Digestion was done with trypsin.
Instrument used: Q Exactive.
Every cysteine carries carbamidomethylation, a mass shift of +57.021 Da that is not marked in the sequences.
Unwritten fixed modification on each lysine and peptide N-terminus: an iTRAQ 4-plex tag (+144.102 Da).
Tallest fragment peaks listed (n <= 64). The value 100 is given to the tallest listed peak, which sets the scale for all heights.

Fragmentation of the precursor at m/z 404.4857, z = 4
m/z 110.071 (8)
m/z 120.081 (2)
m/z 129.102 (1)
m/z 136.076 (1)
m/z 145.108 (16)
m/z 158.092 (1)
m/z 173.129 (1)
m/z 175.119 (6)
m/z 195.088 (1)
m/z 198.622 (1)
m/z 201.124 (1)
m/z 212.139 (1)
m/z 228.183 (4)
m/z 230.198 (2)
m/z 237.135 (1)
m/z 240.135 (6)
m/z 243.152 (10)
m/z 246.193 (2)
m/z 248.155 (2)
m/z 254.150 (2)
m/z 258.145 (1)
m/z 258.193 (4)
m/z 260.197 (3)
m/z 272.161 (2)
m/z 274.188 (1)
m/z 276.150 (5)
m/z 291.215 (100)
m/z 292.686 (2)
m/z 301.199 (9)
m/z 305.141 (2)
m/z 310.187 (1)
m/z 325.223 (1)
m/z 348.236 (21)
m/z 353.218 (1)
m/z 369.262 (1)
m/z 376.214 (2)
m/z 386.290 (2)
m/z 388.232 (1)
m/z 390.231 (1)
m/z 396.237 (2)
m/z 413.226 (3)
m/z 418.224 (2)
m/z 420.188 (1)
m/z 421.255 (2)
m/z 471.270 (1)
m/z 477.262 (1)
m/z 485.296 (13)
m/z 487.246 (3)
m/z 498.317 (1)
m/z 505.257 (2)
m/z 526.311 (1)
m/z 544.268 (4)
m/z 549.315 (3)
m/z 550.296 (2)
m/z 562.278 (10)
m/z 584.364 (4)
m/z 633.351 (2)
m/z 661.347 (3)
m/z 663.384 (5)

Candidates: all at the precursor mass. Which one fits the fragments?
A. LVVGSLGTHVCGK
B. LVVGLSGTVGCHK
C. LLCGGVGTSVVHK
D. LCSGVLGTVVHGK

D; LCSGVLGTVVHGK. The matched b and y ions number 3 for A, 2 for B, 2 for C and 12 for D.

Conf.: secure, 99%
Matched peaks:
291.215: y1
348.236: y2
485.296: y3
243.152: y3(2+)
584.364: y4
292.686: y4(2+)
421.255: y7(2+)
258.193: b1
418.224: b2
505.257: b3
562.278: b4
661.347: b5
274.188: y1-NH3
487.246: b3-H2O
544.268: b4-H2O
230.198: a1
390.231: a2
477.262: a3
633.351: a5
173.129: int. TV-CO
195.088: int. HG
201.124: int. TV
237.135: int. VH
240.135: int. GTV-H2O
254.150: int. LGT-H2O
258.145: int. GTV
272.161: int. LGT
110.071: immonium H
145.108: intact tag